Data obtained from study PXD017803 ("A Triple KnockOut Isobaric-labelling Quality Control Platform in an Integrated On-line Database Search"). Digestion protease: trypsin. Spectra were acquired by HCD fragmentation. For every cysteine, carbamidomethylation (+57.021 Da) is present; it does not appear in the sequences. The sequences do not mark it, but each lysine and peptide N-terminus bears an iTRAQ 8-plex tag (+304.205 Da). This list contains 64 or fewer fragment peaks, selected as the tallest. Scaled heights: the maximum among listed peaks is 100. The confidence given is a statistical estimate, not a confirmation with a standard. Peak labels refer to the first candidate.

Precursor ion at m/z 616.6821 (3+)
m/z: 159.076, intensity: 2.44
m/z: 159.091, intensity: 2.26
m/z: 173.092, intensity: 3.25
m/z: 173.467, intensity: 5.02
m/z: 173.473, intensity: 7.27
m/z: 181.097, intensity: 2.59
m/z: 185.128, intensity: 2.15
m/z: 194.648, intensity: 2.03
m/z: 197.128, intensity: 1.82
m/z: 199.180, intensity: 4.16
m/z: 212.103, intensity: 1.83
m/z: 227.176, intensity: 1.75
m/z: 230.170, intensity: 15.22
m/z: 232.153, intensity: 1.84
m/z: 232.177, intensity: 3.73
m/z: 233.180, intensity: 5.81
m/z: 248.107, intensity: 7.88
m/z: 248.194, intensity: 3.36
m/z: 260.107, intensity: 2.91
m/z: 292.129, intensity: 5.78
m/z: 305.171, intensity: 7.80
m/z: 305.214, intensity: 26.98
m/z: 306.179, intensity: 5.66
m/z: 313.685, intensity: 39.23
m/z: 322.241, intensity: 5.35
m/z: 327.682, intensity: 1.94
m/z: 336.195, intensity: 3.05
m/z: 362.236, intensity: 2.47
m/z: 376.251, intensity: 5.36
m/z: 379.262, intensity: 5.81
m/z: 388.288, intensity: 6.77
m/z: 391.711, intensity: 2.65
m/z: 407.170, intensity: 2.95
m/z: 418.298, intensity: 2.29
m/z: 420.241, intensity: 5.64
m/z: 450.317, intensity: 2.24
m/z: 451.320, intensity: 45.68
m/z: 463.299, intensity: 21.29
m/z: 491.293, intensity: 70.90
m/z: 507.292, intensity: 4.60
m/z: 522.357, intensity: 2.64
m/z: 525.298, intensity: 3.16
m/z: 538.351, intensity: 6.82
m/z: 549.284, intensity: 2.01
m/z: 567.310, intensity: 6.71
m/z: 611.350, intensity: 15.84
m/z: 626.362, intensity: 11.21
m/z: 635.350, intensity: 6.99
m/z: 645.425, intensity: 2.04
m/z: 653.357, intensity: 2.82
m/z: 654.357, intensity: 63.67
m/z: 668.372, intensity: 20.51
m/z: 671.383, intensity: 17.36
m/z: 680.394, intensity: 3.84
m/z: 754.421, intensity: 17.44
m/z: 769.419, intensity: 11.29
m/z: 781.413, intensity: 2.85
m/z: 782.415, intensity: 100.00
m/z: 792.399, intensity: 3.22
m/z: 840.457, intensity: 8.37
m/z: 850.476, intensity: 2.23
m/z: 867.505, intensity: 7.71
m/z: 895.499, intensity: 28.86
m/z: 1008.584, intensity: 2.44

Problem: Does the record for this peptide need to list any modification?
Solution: Modifications to report: none.

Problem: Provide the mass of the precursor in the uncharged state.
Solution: (m/z − 1.00728) × 3 = 1847.024 Da.

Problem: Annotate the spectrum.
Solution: 782.415 b3, 491.293 b1, 654.357 b2, 451.320 y1, 895.499 b4, 305.214 cleaved tag, 463.299 a1, 668.372 y3, 754.421 a3, 611.350 y2, 769.419 y4, 626.362 a2, 840.457 y5, 867.505 a4, 292.129 int. YQ, 306.179 y2^2+, 199.180 int. LI-CO, 173.092 int. AT, 525.298 y7-NH3^2+, 1008.584 b5, 159.076 int. TG, 159.091 imm(W), 185.128 int. IA, 227.176 int. LI

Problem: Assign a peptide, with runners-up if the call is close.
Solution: WYQLIATGCK
Chance of being right: 0.99

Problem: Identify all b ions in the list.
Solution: b1, b2, b3, b4 and b5.